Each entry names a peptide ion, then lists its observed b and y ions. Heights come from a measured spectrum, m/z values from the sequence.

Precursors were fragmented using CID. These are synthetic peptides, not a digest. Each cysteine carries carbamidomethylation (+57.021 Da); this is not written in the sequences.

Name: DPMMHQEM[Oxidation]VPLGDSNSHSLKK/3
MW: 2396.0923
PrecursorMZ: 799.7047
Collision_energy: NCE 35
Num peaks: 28
344.127 5 b3
450.749 21 y8^2
475.324 11 y4
508.685 11 b8^2
536.773 11 y10^2
558.220 11 b9^2
606.746 11 b10^2
612.383 11 y5
641.841 100 y12^2
691.799 16 b12^2
699.415 5 y6
740.285 79 b6
749.312 11 b13^2
764.893 11 y14^2
829.414 11 y15^2
869.328 11 b7
893.444 16 y16^2
900.490 11 y8
961.973 79 y17^2
1015.517 11 y9
1016.363 16 b8
1027.493 42 y18^2
1061.953 5 b19^2
1072.538 26 y10
1115.432 42 b9
1126.001 26 b20^2
1185.622 11 y11
1282.675 32 y12

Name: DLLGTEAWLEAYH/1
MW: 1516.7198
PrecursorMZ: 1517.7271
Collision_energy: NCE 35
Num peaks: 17
500.271 6 b5
519.220 14 y4
629.314 7 b6
632.304 38 y5
700.351 21 b7
818.383 48 y6
886.430 52 b8
889.420 43 y7
999.515 45 b9
1018.463 19 y8
1119.510 11 y9
1128.557 51 b10
1176.532 45 y10
1199.594 91 b11
1289.616 35 y11
1362.658 85 b12
1402.700 100 y12

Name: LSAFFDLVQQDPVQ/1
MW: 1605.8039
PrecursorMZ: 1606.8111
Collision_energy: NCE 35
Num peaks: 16
586.283 1 y5
681.324 6 b6
714.342 17 y6
794.408 4 b7
813.410 4 y7
893.477 17 b8
926.494 7 y8
1021.535 19 b9
1041.521 4 y9
1149.594 33 b10
1188.589 3 y10
1264.621 100 b11
1335.658 6 y11
1361.674 2 b12
1406.695 2 y12
1460.742 44 b13

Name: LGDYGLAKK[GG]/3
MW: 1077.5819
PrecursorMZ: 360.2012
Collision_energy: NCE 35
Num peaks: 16
171.113 6 b2
230.648 2 y3^2
261.156 3 y1
286.140 3 b3
287.190 1 y4^2
315.700 1 y5^2
389.251 4 y2
397.232 12 y6^2
449.203 2 b4
454.745 19 y7^2
460.288 16 y3
483.256 100 y8^2
506.225 10 b5
573.372 3 y4
619.309 2 b6
630.393 7 y5

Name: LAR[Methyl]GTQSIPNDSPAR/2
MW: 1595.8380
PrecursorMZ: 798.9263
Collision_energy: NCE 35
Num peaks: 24
343.209 2 y3
355.245 2 b3
412.267 2 b4
430.241 57 y4
526.796 1 b10^2
545.268 1 y5
641.373 1 b6
659.311 2 y6
706.866 2 y13^2
711.870 1 b14^2
728.405 2 b7
742.384 2 y14^2
756.363 17 y7
841.489 13 b8
869.448 3 y8
938.542 2 b9
956.480 3 y9
1052.585 2 b10
1084.538 1 y10
1167.612 100 b11
1185.586 3 y11
1242.607 9 y12
1254.644 4 b12
1422.734 3 b14